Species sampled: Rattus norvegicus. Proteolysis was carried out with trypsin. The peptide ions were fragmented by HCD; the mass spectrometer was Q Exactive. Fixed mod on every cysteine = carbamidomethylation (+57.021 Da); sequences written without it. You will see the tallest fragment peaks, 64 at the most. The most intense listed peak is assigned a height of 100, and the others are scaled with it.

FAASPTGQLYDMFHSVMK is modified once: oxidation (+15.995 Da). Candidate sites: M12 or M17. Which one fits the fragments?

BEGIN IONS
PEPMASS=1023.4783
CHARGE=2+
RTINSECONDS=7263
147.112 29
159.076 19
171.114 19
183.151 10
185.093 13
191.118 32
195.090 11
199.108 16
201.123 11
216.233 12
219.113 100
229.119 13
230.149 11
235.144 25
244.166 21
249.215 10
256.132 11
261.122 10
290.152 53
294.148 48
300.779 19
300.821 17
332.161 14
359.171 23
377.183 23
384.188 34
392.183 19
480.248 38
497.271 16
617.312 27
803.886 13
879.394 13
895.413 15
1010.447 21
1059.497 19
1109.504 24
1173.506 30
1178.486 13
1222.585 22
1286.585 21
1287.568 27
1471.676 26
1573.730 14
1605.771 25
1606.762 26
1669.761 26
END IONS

Localization to M17 is in line with y2 at 294.148, y4 at 480.248 and y5 at 617.312; localization to M12 is not. The residue carrying it is M17: FAASPTGQLYDMFHSVM(ox)K.

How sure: 99%
Peak identities:
mz,ion
147.112,y1
159.076,int. AS
171.114,int. PT-CO
185.093,int. SP
191.118,a2
199.108,int. PT
219.113,b2
230.149,y2-CH4SO
290.152,b3
294.148,y2
359.171,b4-H2O
377.183,b4
384.188,int. PTGQ
392.183,int. LYD
480.248,y4
497.271,int. PTGQL
617.312,y5
895.413,y7
1010.447,y8
1109.504,y9-CH4SO
1173.506,y9
1222.585,y10-CH4SO
1286.585,y10
1471.676,y12
1605.771,y14-CH4SO
1606.762,y14-CH4SO isotope
1669.761,y14